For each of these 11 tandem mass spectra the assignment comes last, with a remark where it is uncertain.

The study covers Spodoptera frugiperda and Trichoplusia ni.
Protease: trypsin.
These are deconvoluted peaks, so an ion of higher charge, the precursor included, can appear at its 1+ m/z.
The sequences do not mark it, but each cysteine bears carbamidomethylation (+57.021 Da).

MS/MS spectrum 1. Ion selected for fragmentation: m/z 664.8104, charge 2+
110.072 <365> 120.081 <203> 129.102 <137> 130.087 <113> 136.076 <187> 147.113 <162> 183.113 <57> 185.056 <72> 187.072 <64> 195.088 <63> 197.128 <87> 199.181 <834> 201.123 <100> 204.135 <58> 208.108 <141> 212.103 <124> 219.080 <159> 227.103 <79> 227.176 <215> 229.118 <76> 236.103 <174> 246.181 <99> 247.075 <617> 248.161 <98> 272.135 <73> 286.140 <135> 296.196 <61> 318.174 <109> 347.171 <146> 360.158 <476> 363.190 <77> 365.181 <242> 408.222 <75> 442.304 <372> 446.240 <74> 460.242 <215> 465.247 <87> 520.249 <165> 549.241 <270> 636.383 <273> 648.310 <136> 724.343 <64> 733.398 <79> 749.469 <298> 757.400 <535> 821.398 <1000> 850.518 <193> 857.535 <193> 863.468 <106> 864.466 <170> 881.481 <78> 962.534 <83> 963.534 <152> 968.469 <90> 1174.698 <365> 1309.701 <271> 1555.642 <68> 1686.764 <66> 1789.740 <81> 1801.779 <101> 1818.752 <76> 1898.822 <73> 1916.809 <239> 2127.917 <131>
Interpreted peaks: y4 at 520.249, y6 at 724.343, y7 at 821.398, y8 at 968.469, b2 at 247.075, b3 at 360.158, y7-CH4SO at 757.400, a2 at 219.080, imm. F at 120.081
First choice: DMLFPGFPTM(ox)R isolated at M+1 (85%)
Protein: 5'-3' exoribonuclease 1 (LOC118281725, A0A9R0F1X0)
Residues: 661-671
Taxon: Spodoptera frugiperda
Residues the ladder does not order: D1-M2, G6-F7, P8-R11

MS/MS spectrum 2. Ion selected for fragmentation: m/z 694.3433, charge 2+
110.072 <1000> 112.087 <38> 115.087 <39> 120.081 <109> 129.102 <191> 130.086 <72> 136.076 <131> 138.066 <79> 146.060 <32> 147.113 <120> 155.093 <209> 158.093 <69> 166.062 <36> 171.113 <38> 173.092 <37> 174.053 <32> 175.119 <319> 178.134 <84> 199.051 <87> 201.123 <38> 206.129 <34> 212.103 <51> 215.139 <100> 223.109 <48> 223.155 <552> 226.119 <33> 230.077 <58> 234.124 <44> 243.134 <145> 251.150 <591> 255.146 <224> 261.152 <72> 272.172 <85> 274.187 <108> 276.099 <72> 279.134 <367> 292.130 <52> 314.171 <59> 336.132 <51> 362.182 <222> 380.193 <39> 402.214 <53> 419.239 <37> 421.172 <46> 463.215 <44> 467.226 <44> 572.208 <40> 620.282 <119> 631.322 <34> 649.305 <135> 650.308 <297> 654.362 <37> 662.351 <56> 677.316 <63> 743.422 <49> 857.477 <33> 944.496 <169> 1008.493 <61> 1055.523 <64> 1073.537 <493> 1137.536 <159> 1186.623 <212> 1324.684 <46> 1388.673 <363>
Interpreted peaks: y1 at 175.119, y2 at 272.172, y3 at 419.239, y9 at 1008.493, y10 at 1137.536, b2 at 251.150, b3 at 380.193, b4 at 467.226, y1-NH3 at 158.093, y2-NH3 at 255.146, y3-NH3 at 402.214, y7-CH4SO at 743.422, y9-CH4SO at 944.496, y10-CH4SO at 1073.537, y11-CH4SO at 1186.623, b3-H2O at 362.182, b6-H2O at 620.282, a2 at 223.155, int(GL) at 171.113, int(LE-CO) at 215.139, int(LE) at 243.134, imm. H at 110.072, imm. R-NH3 at 112.087, imm. F at 120.081
First choice: HLESNGLAM(ox)FPR (99%)
Protein: Methenyltetrahydrofolate synthase domain-containing protein (LOC118270291, A0A2H1VFF3)
Residues: 34-45
Taxon: Spodoptera frugiperda
Residues the ladder does not order: H1-L2, N5-M9

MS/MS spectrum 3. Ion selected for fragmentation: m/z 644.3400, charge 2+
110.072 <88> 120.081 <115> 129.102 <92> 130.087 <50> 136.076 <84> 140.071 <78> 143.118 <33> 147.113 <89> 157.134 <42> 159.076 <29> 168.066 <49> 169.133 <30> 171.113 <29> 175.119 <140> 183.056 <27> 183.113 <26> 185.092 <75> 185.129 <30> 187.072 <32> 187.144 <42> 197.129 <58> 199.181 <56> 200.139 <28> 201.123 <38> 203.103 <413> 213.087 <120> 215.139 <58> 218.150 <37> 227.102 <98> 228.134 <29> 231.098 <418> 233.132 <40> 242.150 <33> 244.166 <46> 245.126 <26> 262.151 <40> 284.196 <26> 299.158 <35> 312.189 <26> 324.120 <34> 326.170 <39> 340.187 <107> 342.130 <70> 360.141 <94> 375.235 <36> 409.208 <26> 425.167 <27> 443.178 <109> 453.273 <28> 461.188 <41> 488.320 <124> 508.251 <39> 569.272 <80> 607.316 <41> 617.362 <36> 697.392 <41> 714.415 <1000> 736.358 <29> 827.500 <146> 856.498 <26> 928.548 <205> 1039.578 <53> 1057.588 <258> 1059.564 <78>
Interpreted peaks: y1 at 175.119, y2 at 262.151, y3 at 375.235, y4 at 488.320, y5 at 617.362, y6 at 714.415, y7 at 827.500, y8 at 928.548, y9 at 1057.588, b2 at 231.098, b3 at 360.141, b4 at 461.188, y2-NH3 at 245.126, y6-NH3 at 697.392, y9-H2O at 1039.578, b2-H2O at 213.087, b3-H2O at 342.130, b4-H2O at 443.178, a2 at 203.103, int(LS-H2O) at 183.113, int(TL-CO) at 187.144, int(TL-H2O) at 197.129, int(LS) at 201.123, int(TL) at 215.139, int(PE) at 227.102, int(LPE) at 340.187, int(LPEI) at 453.273
First choice: TEETLPEILSR (99%)
Protein: Uncharacterized protein LOC118275069 (LOC118275069, A0A9R0EPK9)
Residues: 126-136
Taxon: Spodoptera frugiperda
Residues the ladder does not order: T1-E2

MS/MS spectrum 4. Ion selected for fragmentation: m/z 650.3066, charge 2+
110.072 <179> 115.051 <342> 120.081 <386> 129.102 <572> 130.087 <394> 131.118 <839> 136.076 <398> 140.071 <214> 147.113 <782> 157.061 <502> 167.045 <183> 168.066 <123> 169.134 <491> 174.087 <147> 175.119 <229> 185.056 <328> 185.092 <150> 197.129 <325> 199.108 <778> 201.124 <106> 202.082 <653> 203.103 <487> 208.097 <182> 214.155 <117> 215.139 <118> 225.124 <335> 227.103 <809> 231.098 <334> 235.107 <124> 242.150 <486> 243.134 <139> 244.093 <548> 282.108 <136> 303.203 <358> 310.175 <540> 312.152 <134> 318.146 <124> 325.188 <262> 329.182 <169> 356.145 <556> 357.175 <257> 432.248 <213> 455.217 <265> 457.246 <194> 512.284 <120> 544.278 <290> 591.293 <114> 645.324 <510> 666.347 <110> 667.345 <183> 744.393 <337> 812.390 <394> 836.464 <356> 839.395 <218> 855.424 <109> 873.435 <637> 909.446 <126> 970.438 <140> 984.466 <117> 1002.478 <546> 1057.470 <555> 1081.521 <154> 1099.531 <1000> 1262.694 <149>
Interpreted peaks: y1 at 147.113, y3 at 303.203, y4 at 432.248, y6 at 666.347, b2 at 242.150, b3 at 329.182, y1-H2O at 129.102, y1-NH3 at 130.087, b2-NH3 at 225.124, b3-NH3 at 312.152, a2 at 214.155, imm. F at 120.081, y6 13C at 667.345
First choice: LQSMGDSFEGVK isolated at M+2 (90%)
Residues the ladder does not order: L1-Q2, M4-D6, S7-F8, G10-V11

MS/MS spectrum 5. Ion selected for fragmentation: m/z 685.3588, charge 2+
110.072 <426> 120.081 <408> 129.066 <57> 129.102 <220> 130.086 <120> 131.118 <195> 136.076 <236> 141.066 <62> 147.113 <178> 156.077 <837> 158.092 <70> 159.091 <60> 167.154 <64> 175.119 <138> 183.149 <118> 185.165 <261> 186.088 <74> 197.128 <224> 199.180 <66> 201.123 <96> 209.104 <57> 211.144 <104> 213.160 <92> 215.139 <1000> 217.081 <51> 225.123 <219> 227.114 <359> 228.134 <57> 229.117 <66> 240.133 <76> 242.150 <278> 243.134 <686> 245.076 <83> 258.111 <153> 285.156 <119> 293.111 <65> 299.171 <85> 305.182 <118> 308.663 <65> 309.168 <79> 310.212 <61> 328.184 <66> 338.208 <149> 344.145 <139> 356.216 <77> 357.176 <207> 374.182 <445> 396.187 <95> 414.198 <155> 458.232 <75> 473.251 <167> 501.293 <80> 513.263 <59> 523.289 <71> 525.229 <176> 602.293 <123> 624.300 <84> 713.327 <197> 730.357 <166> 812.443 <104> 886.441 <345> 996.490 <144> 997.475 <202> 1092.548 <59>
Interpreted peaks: y1 at 156.077, y2 at 227.114, y3 at 374.182, y4 at 473.251, y5 at 602.293, y6 at 730.357, y8 at 886.441, b2 at 243.134, b3 at 356.216, y2-H2O at 209.104, y6-NH3 at 713.327, y9-H2O at 996.490, y9-NH3 at 997.475, b2-H2O at 225.123, b3-H2O at 338.208, b5-H2O at 523.289, a2 at 215.139, int(QG-CO) at 158.092, int(QG) at 186.088, int(EV-CO) at 201.123, int(VQ) at 228.134, int(EV) at 229.117, int(LQ) at 242.150, int(QGV) at 285.156, int(LQG) at 299.171, int(VQE) at 357.176, int(GVQE) at 414.198, imm. H at 110.072, imm. F at 120.081
First choice: ELLQGVQEVFAH (99%)
Protein: Dynactin subunit 2 (LOC118269162, A0A2H1W8L2)
Residues: 338-349
Taxon: Spodoptera frugiperda
Residues the ladder does not order: E1-L2, G5-V6

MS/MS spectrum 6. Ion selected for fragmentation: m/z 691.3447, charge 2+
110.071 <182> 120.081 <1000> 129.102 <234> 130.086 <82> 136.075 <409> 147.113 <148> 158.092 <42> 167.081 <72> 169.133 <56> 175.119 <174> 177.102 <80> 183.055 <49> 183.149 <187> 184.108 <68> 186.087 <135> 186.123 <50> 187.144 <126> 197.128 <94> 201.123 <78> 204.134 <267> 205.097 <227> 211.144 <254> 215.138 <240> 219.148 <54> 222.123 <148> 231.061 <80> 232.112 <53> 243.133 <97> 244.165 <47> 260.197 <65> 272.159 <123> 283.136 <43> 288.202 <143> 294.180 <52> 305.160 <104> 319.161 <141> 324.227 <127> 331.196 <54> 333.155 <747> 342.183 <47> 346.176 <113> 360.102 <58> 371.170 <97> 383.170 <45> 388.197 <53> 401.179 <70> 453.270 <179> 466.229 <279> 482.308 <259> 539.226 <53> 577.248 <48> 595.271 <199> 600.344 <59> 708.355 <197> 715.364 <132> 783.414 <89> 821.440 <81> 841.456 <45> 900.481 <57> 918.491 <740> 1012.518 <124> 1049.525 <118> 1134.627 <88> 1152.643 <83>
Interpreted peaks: y1 at 147.113, y2 at 204.134, y3 at 319.161, y4 at 466.229, y5 at 595.271, y6 at 708.355, y7 at 821.440, y8 at 918.491, y9 at 1049.525, b2 at 205.097, b3 at 333.155, y1-H2O at 129.102, y1-NH3 at 130.086, y2-H2O at 186.123, y8-H2O at 900.481, a2 at 177.102, a3 at 305.160, int(GQ-CO) at 158.092, int(PL-CO) at 183.149, int(GQ) at 186.087, int(PL) at 211.144, int(LE-CO) at 215.138, int(LE) at 243.133, int(PLL) at 324.227, int(MPL) at 342.183, int(PLLE) at 453.270, int(PLLEFD) at 715.364, imm. F at 120.081
First choice: FGQMPLLEFDGK (99%)
Residues the ladder does not order: F1-G2

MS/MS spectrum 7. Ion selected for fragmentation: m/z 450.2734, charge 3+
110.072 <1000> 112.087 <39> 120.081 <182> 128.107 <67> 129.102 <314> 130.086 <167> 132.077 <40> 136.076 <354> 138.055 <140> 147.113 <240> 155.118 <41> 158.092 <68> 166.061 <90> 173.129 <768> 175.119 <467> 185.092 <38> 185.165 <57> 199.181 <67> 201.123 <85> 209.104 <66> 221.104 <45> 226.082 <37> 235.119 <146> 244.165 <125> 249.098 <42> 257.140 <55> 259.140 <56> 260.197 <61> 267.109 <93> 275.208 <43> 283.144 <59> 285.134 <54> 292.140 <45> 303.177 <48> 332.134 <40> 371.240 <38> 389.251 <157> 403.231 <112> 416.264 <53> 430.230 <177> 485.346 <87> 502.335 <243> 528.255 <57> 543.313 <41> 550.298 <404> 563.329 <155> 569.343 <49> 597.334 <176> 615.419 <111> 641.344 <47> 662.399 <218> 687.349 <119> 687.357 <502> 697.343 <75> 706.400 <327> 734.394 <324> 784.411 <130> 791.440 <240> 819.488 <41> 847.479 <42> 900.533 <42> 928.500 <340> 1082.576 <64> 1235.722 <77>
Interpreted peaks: y1 at 175.119, y3 at 389.251, y4 at 502.335, y5 at 615.419, y10 at 1235.722, b3 at 371.240, b5 at 597.334, b6 at 734.394, b7 at 847.479, y1-NH3 at 158.092, y2-NH3 at 259.140, a5 at 569.343, a6 at 706.400, a7 at 819.488, imm. H at 110.072, imm. R-NH3 at 112.087
First choice: LTRPEHLILTR (99%)
Residues the ladder does not order: T2-R3, P4-E5, L9-T10

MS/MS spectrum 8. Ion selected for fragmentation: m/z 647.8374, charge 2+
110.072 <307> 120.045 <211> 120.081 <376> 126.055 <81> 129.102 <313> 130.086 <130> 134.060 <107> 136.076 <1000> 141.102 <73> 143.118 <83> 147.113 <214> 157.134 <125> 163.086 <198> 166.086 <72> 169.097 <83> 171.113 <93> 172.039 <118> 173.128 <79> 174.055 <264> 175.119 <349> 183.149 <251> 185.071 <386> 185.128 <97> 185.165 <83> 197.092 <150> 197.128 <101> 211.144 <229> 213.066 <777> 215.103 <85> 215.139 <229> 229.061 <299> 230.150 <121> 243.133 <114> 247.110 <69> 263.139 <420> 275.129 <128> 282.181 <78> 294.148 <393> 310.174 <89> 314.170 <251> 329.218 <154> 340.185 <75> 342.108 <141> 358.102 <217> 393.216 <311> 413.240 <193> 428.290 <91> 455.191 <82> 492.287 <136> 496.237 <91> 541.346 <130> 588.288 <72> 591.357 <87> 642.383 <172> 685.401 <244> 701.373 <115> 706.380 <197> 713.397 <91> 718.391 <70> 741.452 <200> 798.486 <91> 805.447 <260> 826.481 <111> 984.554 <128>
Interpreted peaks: y1 at 147.113, y2 at 294.148, y3 at 393.216, y4 at 492.287, y5 at 591.357, y6 at 706.380, y7 at 805.447, y1-H2O at 129.102, y1-NH3 at 130.086, y2-CH4SO at 230.150, y3-CH4SO at 329.218, y4-CH4SO at 428.290, y6-CH4SO at 642.383, y7-CH4SO at 741.452, a1 at 163.086
First choice: W(kyn)GEIVDVVVM(ox)K (90%)
Residues the ladder does not order: W1-I4

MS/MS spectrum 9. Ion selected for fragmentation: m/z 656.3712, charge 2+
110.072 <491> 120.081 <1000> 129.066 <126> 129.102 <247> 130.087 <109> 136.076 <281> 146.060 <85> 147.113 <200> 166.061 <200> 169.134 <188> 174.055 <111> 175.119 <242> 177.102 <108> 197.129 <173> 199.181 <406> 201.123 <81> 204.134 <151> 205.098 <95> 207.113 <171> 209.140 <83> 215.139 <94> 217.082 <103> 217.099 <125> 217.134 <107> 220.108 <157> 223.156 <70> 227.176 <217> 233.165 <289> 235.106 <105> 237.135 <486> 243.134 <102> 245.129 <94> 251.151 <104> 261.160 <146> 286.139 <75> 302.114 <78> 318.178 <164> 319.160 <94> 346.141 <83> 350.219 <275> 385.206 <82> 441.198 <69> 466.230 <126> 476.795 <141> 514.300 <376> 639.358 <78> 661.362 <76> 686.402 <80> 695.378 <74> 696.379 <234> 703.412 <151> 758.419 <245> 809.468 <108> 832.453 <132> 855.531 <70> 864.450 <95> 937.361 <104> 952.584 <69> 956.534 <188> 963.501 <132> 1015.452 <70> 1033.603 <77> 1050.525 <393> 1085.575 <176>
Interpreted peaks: y1 at 175.119, y5 at 639.358, y6 at 696.379, y7 at 809.468, y8 at 956.534, y9 at 1085.575, b2 at 227.176, a2 at 199.181, imm. H at 110.072, imm. F at 120.081
First choice: ILEFLGHDVLR (75%)

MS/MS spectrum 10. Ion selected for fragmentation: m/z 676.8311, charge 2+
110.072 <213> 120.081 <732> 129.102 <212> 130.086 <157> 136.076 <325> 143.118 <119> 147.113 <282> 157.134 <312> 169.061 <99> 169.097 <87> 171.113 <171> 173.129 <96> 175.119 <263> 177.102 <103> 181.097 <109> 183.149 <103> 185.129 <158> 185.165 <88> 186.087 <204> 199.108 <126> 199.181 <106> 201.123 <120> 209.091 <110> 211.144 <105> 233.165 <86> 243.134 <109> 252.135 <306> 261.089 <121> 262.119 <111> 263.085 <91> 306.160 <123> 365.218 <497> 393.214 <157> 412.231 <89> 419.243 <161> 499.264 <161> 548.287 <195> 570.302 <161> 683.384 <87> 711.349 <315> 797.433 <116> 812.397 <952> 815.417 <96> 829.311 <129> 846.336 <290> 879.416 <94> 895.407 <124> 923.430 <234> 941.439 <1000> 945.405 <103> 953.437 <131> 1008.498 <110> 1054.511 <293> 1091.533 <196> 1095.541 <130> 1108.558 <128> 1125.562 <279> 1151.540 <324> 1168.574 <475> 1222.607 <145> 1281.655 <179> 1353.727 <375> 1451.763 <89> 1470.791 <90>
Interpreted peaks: y1 at 175.119, y2 at 306.160, y3 at 419.243, y4 at 548.287, y5 at 711.349, y6 at 812.397, y7 at 941.439, y9 at 1125.562, y10 at 1222.607, y7-H2O at 923.430, b2-H2O at 209.091, b4-H2O at 393.214, a2 at 199.108, imm. Y at 136.076
First choice: EPALETYEIMR isolated at M+1 (99%)
Residues the ladder does not order: A3-L4

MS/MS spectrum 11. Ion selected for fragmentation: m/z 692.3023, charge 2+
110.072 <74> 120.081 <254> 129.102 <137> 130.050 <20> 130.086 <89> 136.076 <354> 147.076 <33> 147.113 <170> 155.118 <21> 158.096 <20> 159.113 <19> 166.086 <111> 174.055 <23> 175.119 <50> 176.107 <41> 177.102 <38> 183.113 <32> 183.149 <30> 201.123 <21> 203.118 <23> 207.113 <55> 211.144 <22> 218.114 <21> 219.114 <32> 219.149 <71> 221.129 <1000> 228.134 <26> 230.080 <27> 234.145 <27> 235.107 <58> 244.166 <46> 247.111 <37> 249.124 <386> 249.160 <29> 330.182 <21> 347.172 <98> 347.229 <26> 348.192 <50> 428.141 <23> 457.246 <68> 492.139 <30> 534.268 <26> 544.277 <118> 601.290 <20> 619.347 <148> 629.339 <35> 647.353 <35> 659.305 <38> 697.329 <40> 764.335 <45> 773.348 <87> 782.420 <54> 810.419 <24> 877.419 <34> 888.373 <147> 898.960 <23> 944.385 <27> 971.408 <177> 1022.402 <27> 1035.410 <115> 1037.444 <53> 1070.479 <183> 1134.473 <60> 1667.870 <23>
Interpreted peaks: y1 at 147.113, y3 at 457.246, y4 at 544.277, y5 at 659.305, y6 at 773.348, y7 at 888.373, y8 at 1035.410, y9 at 1134.473, b2 at 249.124, b3 at 348.192, y1-H2O at 129.102, y1-NH3 at 130.086, y8-CH4SO at 971.408, y9-CH4SO at 1070.479, b3-H2O at 330.182, a2 at 221.129, int(SF-CO) at 207.113, int(SF) at 235.107, int(VM(ox)) at 247.111, int(M(ox)DND) at 492.139, imm. F at 120.081, imm. Y at 136.076
First choice: TFVM(ox)DNDSFYK isolated at M+1 (99%)
Residues the ladder does not order: T1-F2, F9-Y10